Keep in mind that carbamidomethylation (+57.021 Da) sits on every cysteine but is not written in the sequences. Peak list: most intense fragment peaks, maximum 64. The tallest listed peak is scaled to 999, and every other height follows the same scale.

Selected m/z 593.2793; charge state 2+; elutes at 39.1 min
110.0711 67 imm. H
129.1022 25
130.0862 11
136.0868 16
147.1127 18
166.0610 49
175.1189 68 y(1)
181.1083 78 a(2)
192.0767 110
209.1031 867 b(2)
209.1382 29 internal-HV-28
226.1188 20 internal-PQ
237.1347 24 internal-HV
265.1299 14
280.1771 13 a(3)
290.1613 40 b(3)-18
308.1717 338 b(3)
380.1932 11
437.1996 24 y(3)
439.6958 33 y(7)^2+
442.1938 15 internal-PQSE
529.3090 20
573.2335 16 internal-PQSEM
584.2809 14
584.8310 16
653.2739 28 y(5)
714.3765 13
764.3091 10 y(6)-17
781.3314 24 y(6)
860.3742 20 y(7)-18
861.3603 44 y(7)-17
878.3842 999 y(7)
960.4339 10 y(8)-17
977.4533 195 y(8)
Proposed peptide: AHVPQSEMMR (0.99)
Modifications: none
Explained intensity: 90%
Cleavages seen: 6 of 9
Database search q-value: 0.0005
Protein: Elongation factor G (GQ588_08695, A0A857DHC2)
Residues: 605-614
Observed mass: 1184.544 Da
Residues whose order the peaks leave open: A1-H2, S6-E7

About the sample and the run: Digested with trypsin. Tandem mass spectra were obtained on Orbitrap Exploris 480 by means of HCD fragmentation.